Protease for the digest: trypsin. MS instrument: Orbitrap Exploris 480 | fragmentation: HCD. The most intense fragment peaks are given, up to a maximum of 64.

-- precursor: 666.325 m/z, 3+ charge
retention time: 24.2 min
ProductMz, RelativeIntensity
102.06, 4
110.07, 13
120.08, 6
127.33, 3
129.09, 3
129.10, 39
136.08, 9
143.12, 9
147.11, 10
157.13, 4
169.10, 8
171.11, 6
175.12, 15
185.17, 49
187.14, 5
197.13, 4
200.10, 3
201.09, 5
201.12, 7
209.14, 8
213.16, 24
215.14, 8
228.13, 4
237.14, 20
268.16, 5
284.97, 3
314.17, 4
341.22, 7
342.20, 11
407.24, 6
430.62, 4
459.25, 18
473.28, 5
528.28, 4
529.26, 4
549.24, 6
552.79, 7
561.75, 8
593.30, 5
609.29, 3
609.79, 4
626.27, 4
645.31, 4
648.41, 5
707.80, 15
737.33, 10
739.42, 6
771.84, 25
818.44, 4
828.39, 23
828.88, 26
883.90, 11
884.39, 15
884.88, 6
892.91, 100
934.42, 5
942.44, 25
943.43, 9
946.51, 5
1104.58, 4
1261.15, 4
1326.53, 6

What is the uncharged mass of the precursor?
1995.953 Da, calculated as (m/z − 1.00728) × 3.

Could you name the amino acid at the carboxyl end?
Arginine (R).

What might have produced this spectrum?
LVEIQYERNDYDFHR (high, 99%)

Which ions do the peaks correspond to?
175.12 -> y1 | 459.25 -> y3 | 737.33 -> y5 | 561.75 -> y8²⁺ | 626.27 -> y9²⁺ | 707.80 -> y10²⁺ | 771.84 -> y11²⁺ | 828.39 -> y12²⁺ | 892.91 -> y13²⁺ | 942.44 -> y14²⁺ | 213.16 -> b2 | 342.20 -> b3 | 883.90 -> y13-H2O²⁺ | 884.39 -> y13-NH3²⁺ | 185.17 -> a2 | 549.24 -> internal-RNDY | 102.06 -> imm(E) | 110.07 -> imm(H) | 120.08 -> imm(F) | 136.08 -> imm(Y) | 828.88 -> y12²⁺+i

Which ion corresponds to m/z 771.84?
What appears at m/z 771.84 is y11²⁺, namely the last 11 residues (QYERNDYDFHR), charge 2+.

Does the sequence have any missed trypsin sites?
Uncut after R8; total 1.

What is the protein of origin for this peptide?
UvrABC system protein B (uvrB, A0A4P6HKY5, Solidesulfovibrio carbinolicus), residues 174 to 188.

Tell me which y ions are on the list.
y1, y3, y5, y8, y9, y10, y11, y12, y13 and y14.